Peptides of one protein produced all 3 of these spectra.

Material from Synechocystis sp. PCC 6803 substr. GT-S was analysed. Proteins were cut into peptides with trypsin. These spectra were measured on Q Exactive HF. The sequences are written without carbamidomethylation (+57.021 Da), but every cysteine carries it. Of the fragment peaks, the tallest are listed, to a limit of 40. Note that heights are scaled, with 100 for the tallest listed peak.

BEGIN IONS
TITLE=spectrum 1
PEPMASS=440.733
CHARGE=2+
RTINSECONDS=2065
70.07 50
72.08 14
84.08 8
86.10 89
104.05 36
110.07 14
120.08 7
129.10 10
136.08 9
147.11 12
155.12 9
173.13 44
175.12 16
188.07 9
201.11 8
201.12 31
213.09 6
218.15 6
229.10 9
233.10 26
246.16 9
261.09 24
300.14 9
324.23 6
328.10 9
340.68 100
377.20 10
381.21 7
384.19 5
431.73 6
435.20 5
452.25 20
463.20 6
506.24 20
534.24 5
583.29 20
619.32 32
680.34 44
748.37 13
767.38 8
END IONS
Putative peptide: LSPMAYAK
Assignment confidence: very strong, 99%
What each peak is: y1 = 147.11, y2 = 218.15, y3 = 381.21, y4 = 452.25, y5 = 583.29, y6 = 680.34, y6²⁺ = 340.68, y7 = 767.38, y7²⁺ = 384.19, b2 = 201.12, y1-H2O = 129.10, a2 = 173.13, parent-H2O²⁺ = 431.73, int PM-CO = 201.11, int PM = 229.10, int PMA = 300.14, int PMAY = 463.20, int PMAYA = 534.24, Imm-P = 70.07, Imm-K-NH3 = 84.08, Imm-L/I = 86.10, Imm-M = 104.05, Imm-Y = 136.08

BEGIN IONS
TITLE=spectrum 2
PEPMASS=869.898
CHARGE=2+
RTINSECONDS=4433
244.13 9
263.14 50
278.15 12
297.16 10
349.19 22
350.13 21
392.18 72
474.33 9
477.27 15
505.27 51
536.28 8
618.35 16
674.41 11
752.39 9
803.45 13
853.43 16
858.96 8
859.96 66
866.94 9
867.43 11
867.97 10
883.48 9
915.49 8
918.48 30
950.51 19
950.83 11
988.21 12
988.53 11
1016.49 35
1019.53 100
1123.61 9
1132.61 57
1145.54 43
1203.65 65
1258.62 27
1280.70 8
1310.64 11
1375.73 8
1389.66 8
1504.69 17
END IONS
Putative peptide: YADMLEYTFDTIEK
Assignment confidence: very strong, 99%
What each peak is: y6 = 752.39, y7 = 853.43, y8 = 1016.49, y9 = 1145.54, y10 = 1258.62, y11 = 1389.66, y12 = 1504.69, b3 = 350.13

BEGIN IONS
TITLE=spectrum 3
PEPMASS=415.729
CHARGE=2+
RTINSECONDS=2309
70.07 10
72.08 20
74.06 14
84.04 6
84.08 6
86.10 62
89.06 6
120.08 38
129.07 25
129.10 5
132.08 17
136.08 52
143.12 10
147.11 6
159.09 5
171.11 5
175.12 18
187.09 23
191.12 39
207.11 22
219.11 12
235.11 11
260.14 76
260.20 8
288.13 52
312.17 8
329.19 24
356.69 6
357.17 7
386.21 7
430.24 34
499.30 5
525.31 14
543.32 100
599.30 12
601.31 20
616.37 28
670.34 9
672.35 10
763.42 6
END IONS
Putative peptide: TWLTPGR
Assignment confidence: very strong, 99%
What each peak is: y1 = 175.12, y3 = 329.19, y4 = 430.24, y5 = 543.32, b2 = 288.13, y3-NH3 = 312.17, y4-NH3²⁺ = 207.11, y5-H2O = 525.31, y6-NH3²⁺ = 356.69, a1 = 74.06, a2 = 260.14, Imm-P = 70.07, Imm-L/I = 86.10, Imm-W = 159.09

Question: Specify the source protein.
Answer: Slr1855 protein (slr1855, P73606).

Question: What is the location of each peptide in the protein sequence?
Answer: LSPMAYAK (41-48), TWLTPGR (66-72), YADMLEYTFDTIEK (326-339).

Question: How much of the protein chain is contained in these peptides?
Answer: The peptides include 29 of the 607 residues of the protein (5%).